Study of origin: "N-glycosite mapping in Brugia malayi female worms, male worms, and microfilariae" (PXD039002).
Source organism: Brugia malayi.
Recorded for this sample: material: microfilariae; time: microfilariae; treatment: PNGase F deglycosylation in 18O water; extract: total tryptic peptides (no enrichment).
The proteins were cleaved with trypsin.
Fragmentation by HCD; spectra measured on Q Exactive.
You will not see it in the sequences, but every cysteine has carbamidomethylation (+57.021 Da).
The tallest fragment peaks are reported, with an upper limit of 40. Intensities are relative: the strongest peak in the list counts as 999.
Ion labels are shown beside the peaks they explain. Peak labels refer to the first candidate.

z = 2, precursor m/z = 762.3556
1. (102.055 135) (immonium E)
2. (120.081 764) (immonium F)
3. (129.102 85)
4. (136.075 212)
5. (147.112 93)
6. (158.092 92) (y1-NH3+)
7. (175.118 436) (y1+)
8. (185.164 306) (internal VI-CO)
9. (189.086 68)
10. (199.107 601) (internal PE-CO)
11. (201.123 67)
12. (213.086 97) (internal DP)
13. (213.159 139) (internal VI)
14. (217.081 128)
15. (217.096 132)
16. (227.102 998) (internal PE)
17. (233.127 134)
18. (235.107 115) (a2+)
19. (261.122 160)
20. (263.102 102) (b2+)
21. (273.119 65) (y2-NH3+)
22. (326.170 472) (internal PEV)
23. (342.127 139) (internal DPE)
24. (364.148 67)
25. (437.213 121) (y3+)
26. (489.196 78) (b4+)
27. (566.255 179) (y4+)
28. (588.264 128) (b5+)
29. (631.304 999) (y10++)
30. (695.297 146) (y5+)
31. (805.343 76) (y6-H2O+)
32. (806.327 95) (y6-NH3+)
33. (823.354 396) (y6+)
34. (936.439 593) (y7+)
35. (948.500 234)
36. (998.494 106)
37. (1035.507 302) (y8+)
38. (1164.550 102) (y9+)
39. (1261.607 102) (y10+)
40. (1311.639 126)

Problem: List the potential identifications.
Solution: FDPEVIQEEFDR
Match confidence: near certain

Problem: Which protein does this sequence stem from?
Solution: Trehalase (bma-tre-3.1, A0A0I9N817), residues 84 to 95.